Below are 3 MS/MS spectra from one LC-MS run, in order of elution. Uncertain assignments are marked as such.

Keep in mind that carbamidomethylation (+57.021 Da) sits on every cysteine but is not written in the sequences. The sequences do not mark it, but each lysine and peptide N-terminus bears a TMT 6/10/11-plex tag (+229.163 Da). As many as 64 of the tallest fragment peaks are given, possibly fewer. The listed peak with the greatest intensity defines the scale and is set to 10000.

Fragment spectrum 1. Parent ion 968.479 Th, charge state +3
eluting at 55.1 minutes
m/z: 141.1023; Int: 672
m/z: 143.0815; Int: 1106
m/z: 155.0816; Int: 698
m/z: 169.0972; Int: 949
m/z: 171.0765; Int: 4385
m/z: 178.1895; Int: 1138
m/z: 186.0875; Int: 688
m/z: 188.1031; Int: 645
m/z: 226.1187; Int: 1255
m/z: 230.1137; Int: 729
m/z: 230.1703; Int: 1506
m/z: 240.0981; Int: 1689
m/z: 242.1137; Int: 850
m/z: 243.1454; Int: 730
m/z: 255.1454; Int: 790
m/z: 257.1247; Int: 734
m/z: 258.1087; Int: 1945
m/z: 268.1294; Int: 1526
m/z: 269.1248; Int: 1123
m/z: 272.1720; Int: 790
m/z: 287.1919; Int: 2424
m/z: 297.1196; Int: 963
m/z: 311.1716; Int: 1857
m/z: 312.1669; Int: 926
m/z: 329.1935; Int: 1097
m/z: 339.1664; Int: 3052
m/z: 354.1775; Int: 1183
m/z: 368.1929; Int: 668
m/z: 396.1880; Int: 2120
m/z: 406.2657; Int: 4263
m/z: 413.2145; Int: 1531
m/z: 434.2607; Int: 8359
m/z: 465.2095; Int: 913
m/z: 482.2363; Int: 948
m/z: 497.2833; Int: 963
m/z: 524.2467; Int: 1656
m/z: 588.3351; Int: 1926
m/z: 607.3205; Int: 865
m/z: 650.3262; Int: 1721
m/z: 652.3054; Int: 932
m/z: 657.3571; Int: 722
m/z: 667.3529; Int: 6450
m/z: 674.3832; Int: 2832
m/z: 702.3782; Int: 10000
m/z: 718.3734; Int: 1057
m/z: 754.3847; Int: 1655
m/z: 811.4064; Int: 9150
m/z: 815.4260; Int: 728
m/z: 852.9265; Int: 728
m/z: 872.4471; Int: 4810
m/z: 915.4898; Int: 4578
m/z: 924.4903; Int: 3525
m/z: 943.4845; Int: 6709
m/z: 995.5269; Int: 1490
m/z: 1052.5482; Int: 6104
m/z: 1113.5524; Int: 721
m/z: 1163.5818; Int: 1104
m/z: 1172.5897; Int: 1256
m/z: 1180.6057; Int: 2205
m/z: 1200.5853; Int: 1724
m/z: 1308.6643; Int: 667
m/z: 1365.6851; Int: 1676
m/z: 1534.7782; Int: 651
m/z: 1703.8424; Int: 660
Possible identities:
1) GFPGNP[Oxidation]GAP[Oxidation]GSP[Oxidation]GPAGQQGAIGSP[Oxidation]GPAGPR	moderate
Peak labels:
m/z: 141.1023; Int: 672 (int(PA-CO))
m/z: 143.0815; Int: 1106 (int(P[Oxidation]G-CO))
m/z: 155.0816; Int: 698 (int(PG))
m/z: 169.0972; Int: 949 (int(PA))
m/z: 171.0765; Int: 4385 (int(P[Oxidation]G))
m/z: 178.1895; Int: 1138 (unassigned)
m/z: 186.0875; Int: 688 (int(GQ))
m/z: 188.1031; Int: 645 (unassigned)
m/z: 226.1187; Int: 1255 (int(GPA))
m/z: 230.1137; Int: 729 (unassigned)
m/z: 230.1703; Int: 1506 (tag ion)
m/z: 240.0981; Int: 1689 (int(P[Oxidation]GS-H2O))
m/z: 242.1137; Int: 850 (int(P[Oxidation]GA))
m/z: 243.1454; Int: 730 (unassigned)
m/z: 255.1454; Int: 790 (y2-NH3)
m/z: 257.1247; Int: 734 (int(QQ))
m/z: 258.1087; Int: 1945 (int(P[Oxidation]GS))
m/z: 268.1294; Int: 1526 (int(P[Oxidation]GP))
m/z: 269.1248; Int: 1123 (int(PGN))
m/z: 272.1720; Int: 790 (y2)
m/z: 287.1919; Int: 2424 (b1)
m/z: 297.1196; Int: 963 (unassigned)
m/z: 311.1716; Int: 1857 (unassigned)
m/z: 312.1669; Int: 926 (y3-NH3)
m/z: 329.1935; Int: 1097 (y3)
m/z: 339.1664; Int: 3052 (int(P[Oxidation]GPA))
m/z: 354.1775; Int: 1183 (int(PAGQ))
m/z: 368.1929; Int: 668 (unassigned)
m/z: 396.1880; Int: 2120 (int(P[Oxidation]GPAG))
m/z: 406.2657; Int: 4263 (a2)
m/z: 413.2145; Int: 1531 (unassigned)
m/z: 434.2607; Int: 8359 (b2)
m/z: 465.2095; Int: 913 (unassigned)
m/z: 482.2363; Int: 948 (int(PAGQQ))
m/z: 497.2833; Int: 963 (y5)
m/z: 524.2467; Int: 1656 (int(P[Oxidation]GPAGQ))
m/z: 588.3351; Int: 1926 (b4)
m/z: 607.3205; Int: 865 (unassigned)
m/z: 650.3262; Int: 1721 (y7-NH3)
m/z: 652.3054; Int: 932 (unassigned)
m/z: 657.3571; Int: 722 (unassigned)
m/z: 667.3529; Int: 6450 (y7)
m/z: 674.3832; Int: 2832 (a5)
m/z: 702.3782; Int: 10000 (b5)
m/z: 718.3734; Int: 1057 (unassigned)
m/z: 754.3847; Int: 1655 (y8)
m/z: 811.4064; Int: 9150 (y9)
m/z: 815.4260; Int: 728 (b6)
m/z: 852.9265; Int: 728 (unassigned)
m/z: 872.4471; Int: 4810 (b7)
m/z: 915.4898; Int: 4578 (a8)
m/z: 924.4903; Int: 3525 (y10)
m/z: 943.4845; Int: 6709 (b8)
m/z: 995.5269; Int: 1490 (y11)
m/z: 1052.5482; Int: 6104 (y12)
m/z: 1113.5524; Int: 721 (b10)
m/z: 1163.5818; Int: 1104 (y13-NH3)
m/z: 1172.5897; Int: 1256 (a11)
m/z: 1180.6057; Int: 2205 (y13)
m/z: 1200.5853; Int: 1724 (b11)
m/z: 1308.6643; Int: 667 (y14)
m/z: 1365.6851; Int: 1676 (y15)
m/z: 1534.7782; Int: 651 (unassigned)
m/z: 1703.8424; Int: 660 (y19)

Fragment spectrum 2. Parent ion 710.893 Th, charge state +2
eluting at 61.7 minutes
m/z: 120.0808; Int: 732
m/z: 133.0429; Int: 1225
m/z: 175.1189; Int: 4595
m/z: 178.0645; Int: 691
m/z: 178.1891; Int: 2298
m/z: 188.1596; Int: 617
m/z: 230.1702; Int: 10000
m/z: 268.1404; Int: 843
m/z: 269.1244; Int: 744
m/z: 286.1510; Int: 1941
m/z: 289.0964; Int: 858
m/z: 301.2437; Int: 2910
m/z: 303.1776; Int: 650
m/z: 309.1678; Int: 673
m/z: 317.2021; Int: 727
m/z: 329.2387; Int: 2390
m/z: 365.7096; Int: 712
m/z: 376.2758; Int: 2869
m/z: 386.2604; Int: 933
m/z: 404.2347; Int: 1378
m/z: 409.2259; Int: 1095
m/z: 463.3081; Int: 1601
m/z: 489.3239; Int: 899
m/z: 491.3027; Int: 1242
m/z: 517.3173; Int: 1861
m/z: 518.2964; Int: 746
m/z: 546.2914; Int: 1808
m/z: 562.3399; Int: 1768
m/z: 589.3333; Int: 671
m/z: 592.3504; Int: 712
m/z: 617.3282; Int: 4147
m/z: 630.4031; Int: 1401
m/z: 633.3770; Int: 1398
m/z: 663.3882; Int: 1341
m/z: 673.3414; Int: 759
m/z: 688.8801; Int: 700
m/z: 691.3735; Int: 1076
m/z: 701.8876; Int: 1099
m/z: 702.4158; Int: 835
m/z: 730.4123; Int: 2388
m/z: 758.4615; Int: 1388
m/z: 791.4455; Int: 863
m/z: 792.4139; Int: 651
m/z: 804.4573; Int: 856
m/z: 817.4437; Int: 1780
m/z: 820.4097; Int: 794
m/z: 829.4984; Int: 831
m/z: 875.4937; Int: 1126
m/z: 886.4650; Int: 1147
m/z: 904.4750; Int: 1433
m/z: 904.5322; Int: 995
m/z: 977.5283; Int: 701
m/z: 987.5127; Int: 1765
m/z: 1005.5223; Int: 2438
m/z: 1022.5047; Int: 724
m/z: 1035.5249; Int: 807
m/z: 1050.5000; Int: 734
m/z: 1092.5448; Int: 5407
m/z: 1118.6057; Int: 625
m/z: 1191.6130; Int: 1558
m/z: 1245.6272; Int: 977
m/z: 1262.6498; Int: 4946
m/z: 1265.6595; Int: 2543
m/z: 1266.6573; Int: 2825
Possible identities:
1) VGCALSSTIQR	very strong
Explained intensity: 55%
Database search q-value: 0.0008
Organism: Homo sapiens
Peak labels:
m/z: 120.0808; Int: 732 (unassigned)
m/z: 133.0429; Int: 1225 (imm. C(cam))
m/z: 175.1189; Int: 4595 (y1)
m/z: 178.0645; Int: 691 (unassigned)
m/z: 178.1891; Int: 2298 (unassigned)
m/z: 188.1596; Int: 617 (unassigned)
m/z: 230.1702; Int: 10000 (tag ion)
m/z: 268.1404; Int: 843 (unassigned)
m/z: 269.1244; Int: 744 (unassigned)
m/z: 286.1510; Int: 1941 (y2-NH3)
m/z: 289.0964; Int: 858 (int(GCA))
m/z: 301.2437; Int: 2910 (a1)
m/z: 303.1776; Int: 650 (y2)
m/z: 309.1678; Int: 673 (unassigned)
m/z: 317.2021; Int: 727 (unassigned)
m/z: 329.2387; Int: 2390 (b1)
m/z: 365.7096; Int: 712 (unassigned)
m/z: 376.2758; Int: 2869 (unassigned)
m/z: 386.2604; Int: 933 (b2)
m/z: 404.2347; Int: 1378 (unassigned)
m/z: 409.2259; Int: 1095 (unassigned)
m/z: 463.3081; Int: 1601 (unassigned)
m/z: 489.3239; Int: 899 (unassigned)
m/z: 491.3027; Int: 1242 (unassigned)
m/z: 517.3173; Int: 1861 (unassigned)
m/z: 518.2964; Int: 746 (a3)
m/z: 546.2914; Int: 1808 (b3)
m/z: 562.3399; Int: 1768 (unassigned)
m/z: 589.3333; Int: 671 (a4)
m/z: 592.3504; Int: 712 (unassigned)
m/z: 617.3282; Int: 4147 (b4)
m/z: 630.4031; Int: 1401 (unassigned)
m/z: 633.3770; Int: 1398 (unassigned)
m/z: 663.3882; Int: 1341 (unassigned)
m/z: 673.3414; Int: 759 (unassigned)
m/z: 688.8801; Int: 700 (unassigned)
m/z: 691.3735; Int: 1076 (y6)
m/z: 701.8876; Int: 1099 (prec-H2O++)
m/z: 702.4158; Int: 835 (a5)
m/z: 730.4123; Int: 2388 (b5)
m/z: 758.4615; Int: 1388 (unassigned)
m/z: 791.4455; Int: 863 (unassigned)
m/z: 792.4139; Int: 651 (unassigned)
m/z: 804.4573; Int: 856 (y7)
m/z: 817.4437; Int: 1780 (b6)
m/z: 820.4097; Int: 794 (unassigned)
m/z: 829.4984; Int: 831 (unassigned)
m/z: 875.4937; Int: 1126 (y8)
m/z: 886.4650; Int: 1147 (b7-H2O)
m/z: 904.4750; Int: 1433 (b7)
m/z: 904.5322; Int: 995 (unassigned)
m/z: 977.5283; Int: 701 (a8)
m/z: 987.5127; Int: 1765 (b8-H2O)
m/z: 1005.5223; Int: 2438 (b8)
m/z: 1022.5047; Int: 724 (unassigned)
m/z: 1035.5249; Int: 807 (y9)
m/z: 1050.5000; Int: 734 (unassigned)
m/z: 1092.5448; Int: 5407 (y10)
m/z: 1118.6057; Int: 625 (b9)
m/z: 1191.6130; Int: 1558 (unassigned)
m/z: 1245.6272; Int: 977 (unassigned)
m/z: 1262.6498; Int: 4946 (unassigned)
m/z: 1265.6595; Int: 2543 (unassigned)
m/z: 1266.6573; Int: 2825 (unassigned)

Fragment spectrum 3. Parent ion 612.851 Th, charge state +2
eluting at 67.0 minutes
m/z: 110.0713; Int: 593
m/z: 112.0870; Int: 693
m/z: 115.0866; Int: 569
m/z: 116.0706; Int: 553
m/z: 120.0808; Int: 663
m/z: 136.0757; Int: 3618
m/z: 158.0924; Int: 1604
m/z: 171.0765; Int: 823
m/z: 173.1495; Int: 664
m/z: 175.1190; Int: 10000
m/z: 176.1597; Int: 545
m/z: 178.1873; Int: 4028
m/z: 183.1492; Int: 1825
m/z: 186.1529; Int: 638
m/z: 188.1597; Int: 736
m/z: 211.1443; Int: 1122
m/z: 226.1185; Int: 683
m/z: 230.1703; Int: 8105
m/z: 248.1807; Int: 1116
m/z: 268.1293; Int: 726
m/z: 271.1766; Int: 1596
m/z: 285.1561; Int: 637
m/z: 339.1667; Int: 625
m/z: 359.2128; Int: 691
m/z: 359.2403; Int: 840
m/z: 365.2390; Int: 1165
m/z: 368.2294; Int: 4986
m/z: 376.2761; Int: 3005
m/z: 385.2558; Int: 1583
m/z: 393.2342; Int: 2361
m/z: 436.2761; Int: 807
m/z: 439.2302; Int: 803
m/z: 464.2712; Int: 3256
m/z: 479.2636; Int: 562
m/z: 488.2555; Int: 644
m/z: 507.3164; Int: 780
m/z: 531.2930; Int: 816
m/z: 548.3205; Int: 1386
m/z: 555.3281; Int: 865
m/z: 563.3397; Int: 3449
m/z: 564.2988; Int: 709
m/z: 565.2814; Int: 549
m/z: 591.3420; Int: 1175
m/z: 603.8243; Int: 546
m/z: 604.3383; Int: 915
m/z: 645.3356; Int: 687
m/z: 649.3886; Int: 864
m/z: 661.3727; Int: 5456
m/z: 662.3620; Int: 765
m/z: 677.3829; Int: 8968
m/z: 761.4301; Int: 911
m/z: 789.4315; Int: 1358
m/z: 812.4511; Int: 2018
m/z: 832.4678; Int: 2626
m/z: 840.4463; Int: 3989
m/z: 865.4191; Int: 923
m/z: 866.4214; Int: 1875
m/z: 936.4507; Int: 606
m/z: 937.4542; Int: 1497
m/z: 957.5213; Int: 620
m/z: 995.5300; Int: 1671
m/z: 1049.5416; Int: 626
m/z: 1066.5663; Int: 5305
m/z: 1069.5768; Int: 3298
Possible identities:
1) YAVNYPLR	very strong
Explained intensity: 60%
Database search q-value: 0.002
Organism: Homo sapiens
Peak labels:
m/z: 110.0713; Int: 593 (unassigned)
m/z: 112.0870; Int: 693 (imm. R-NH3)
m/z: 115.0866; Int: 569 (unassigned)
m/z: 116.0706; Int: 553 (unassigned)
m/z: 120.0808; Int: 663 (unassigned)
m/z: 136.0757; Int: 3618 (imm. Y)
m/z: 158.0924; Int: 1604 (y1-NH3)
m/z: 171.0765; Int: 823 (unassigned)
m/z: 173.1495; Int: 664 (unassigned)
m/z: 175.1190; Int: 10000 (y1)
m/z: 176.1597; Int: 545 (unassigned)
m/z: 178.1873; Int: 4028 (unassigned)
m/z: 183.1492; Int: 1825 (int(PL-CO))
m/z: 186.1529; Int: 638 (unassigned)
m/z: 188.1597; Int: 736 (unassigned)
m/z: 211.1443; Int: 1122 (int(PL))
m/z: 226.1185; Int: 683 (unassigned)
m/z: 230.1703; Int: 8105 (tag ion)
m/z: 248.1807; Int: 1116 (unassigned)
m/z: 268.1293; Int: 726 (unassigned)
m/z: 271.1766; Int: 1596 (y2-NH3)
m/z: 285.1561; Int: 637 (int(AVN))
m/z: 339.1667; Int: 625 (unassigned)
m/z: 359.2128; Int: 691 (unassigned)
m/z: 359.2403; Int: 840 (unassigned)
m/z: 365.2390; Int: 1165 (a1)
m/z: 368.2294; Int: 4986 (y3-NH3)
m/z: 376.2761; Int: 3005 (unassigned)
m/z: 385.2558; Int: 1583 (y3)
m/z: 393.2342; Int: 2361 (b1)
m/z: 436.2761; Int: 807 (a2)
m/z: 439.2302; Int: 803 (unassigned)
m/z: 464.2712; Int: 3256 (b2)
m/z: 479.2636; Int: 562 (unassigned)
m/z: 488.2555; Int: 644 (unassigned)
m/z: 507.3164; Int: 780 (unassigned)
m/z: 531.2930; Int: 816 (y4-NH3)
m/z: 548.3205; Int: 1386 (y4)
m/z: 555.3281; Int: 865 (unassigned)
m/z: 563.3397; Int: 3449 (b3)
m/z: 564.2988; Int: 709 (unassigned)
m/z: 565.2814; Int: 549 (unassigned)
m/z: 591.3420; Int: 1175 (unassigned)
m/z: 603.8243; Int: 546 (unassigned)
m/z: 604.3383; Int: 915 (prec-NH3++)
m/z: 645.3356; Int: 687 (y5-NH3)
m/z: 649.3886; Int: 864 (a4)
m/z: 661.3727; Int: 5456 (unassigned)
m/z: 662.3620; Int: 765 (y5)
m/z: 677.3829; Int: 8968 (b4)
m/z: 761.4301; Int: 911 (y6)
m/z: 789.4315; Int: 1358 (unassigned)
m/z: 812.4511; Int: 2018 (a5)
m/z: 832.4678; Int: 2626 (y7)
m/z: 840.4463; Int: 3989 (b5)
m/z: 865.4191; Int: 923 (unassigned)
m/z: 866.4214; Int: 1875 (unassigned)
m/z: 936.4507; Int: 606 (unassigned)
m/z: 937.4542; Int: 1497 (unassigned)
m/z: 957.5213; Int: 620 (unassigned)
m/z: 995.5300; Int: 1671 (unassigned)
m/z: 1049.5416; Int: 626 (unassigned)
m/z: 1066.5663; Int: 5305 (unassigned)
m/z: 1069.5768; Int: 3298 (unassigned)

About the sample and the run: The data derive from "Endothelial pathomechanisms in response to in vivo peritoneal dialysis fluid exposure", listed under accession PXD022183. In terms of species, the sample is from Homo sapiens. Micro-dissected arteriolar rings lysed in urea/thiourea/CHAPS buffer, FASP tryptic digestion, TMT 10-plex labelling, pooled, high-pH reverse-phase offline fractionation, low-pH nano-LC-MS/MS with data-dependent top-15 HCD on Orbitrap. The digesting enzyme was trypsin. Note that the data were acquired on Q Exactive with HCD fragmentation.